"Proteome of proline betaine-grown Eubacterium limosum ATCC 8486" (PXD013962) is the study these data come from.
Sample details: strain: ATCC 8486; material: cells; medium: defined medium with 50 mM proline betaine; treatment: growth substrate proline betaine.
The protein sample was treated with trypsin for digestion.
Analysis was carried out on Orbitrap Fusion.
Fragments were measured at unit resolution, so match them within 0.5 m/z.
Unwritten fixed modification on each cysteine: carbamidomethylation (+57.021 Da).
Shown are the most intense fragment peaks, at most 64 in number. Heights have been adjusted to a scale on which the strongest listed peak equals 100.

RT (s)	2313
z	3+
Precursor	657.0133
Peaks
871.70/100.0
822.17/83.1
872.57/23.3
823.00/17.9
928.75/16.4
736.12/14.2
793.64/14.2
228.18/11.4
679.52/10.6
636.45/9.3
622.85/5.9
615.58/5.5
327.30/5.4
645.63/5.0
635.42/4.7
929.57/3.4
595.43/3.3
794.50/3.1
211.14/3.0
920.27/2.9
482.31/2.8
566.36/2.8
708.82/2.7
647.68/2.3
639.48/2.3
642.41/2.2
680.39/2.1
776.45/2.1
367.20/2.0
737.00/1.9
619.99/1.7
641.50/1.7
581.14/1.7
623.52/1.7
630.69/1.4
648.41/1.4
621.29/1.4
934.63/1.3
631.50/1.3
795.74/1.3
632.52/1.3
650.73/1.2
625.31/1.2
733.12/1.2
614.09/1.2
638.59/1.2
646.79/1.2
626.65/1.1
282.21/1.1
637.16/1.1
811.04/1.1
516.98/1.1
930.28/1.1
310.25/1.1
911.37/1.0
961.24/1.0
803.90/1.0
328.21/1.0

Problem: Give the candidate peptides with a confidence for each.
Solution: LNVGDLLIVAIDHSCAMK [confident, 99%]

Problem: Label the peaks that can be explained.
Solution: b2-NH3 211.14, b2 228.18, b3 327.30, b5-NH3 482.31, y10^2 566.36, b6-NH3 595.43, y11^2 622.85, y12^2 679.52, y13^2 736.12, y14^2 793.64, y15^2 822.17, y16^2 871.70, y17^2 928.75

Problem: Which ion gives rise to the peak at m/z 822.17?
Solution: The ion y15^2 accounts for m/z 822.17: the last 15 residues (GDLLIVAIDHSCAMK), charge 2+.

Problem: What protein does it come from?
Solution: Sulfurtransferase TusA family protein (PTZ04_19225, A0ABT5UTV4), residues 27 to 44 (other genes whose proteins hold it: 1).

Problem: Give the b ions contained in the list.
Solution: b2 and b3.

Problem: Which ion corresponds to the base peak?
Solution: Peak at m/z 871.70, assigned y16^2: the last 16 residues (VGDLLIVAIDHSCAMK), charge 2+.